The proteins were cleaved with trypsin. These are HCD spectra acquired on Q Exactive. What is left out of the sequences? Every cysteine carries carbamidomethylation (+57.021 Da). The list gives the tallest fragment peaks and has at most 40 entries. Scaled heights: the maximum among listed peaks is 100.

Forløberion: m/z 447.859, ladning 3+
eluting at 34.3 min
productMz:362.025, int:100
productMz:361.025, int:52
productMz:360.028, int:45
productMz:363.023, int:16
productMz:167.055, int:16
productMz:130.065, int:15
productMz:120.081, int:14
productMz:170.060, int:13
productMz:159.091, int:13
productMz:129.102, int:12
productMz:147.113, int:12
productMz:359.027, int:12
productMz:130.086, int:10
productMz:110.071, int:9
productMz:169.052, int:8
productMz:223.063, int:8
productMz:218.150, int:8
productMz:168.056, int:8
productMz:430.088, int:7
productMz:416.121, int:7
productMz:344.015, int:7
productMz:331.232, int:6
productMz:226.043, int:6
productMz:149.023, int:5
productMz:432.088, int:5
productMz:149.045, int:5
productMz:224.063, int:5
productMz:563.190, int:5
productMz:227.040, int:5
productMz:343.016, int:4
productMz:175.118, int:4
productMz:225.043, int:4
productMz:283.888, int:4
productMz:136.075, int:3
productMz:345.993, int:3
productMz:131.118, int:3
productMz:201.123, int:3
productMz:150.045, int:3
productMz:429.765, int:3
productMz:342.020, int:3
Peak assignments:
  147.113 y1 +K
  218.150 y2 +A
  331.232 y3 +L
  416.121 b3 +M(diox)DH
  563.190 b4 +F
  129.102 y1-18
  130.086 y1-17
  201.123 y2-17
  110.071 imm(H)
  120.081 imm(F)
  159.091 imm(W)
Best hit: M(diox)DHFM(ox)DWLAK, probability 0.60; alternatively M(diox)DHFMDW(ox)LAK, probability 0.10
Same sequence; the site is what is uncertain.